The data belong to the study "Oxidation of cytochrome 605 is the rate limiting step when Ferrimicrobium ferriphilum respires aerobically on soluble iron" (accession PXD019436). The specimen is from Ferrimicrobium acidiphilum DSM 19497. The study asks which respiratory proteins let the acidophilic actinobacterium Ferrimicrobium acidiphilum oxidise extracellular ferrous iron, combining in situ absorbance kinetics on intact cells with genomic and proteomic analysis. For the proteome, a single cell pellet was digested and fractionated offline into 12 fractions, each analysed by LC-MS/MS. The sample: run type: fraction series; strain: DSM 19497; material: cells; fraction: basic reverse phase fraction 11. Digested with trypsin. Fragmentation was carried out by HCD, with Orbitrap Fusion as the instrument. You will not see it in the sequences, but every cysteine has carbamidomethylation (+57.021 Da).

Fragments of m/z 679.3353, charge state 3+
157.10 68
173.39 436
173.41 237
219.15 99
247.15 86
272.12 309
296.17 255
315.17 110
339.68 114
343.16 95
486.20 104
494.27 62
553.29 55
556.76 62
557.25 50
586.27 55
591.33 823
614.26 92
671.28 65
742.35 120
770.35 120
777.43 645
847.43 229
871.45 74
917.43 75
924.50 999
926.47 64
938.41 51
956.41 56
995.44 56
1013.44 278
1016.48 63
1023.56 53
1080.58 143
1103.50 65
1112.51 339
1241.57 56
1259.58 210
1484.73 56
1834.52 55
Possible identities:
* GVDAPICDQGVFVSPFTAR - 99%
Mods: only the fixed ones
Formula: C90H138N24O28S
Monoisotopic mass: 2034.9833 Da
Cleavages seen: 11 of 18
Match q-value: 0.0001
Measured neutral mass: 2034.984 Da
Annotation:
157.10: b2
219.15: internal VF-CO
247.15: internal VF
272.12: b3
296.17: y5²⁺
315.17: a4
339.68: y6²⁺
343.16: b4
486.20: internal PICD
494.27: y4
553.29: b6
591.33: y5
614.26: internal PICDQ
671.28: internal PICDQG
742.35: y13²⁺
777.43: y7
847.43: y15²⁺
924.50: y8
938.41: b9-H2O
956.41: b9
995.44: b10-H2O
1013.44: b10
1023.56: y9
1080.58: y10
1112.51: b11
1241.57: b12-H2O
1259.58: b12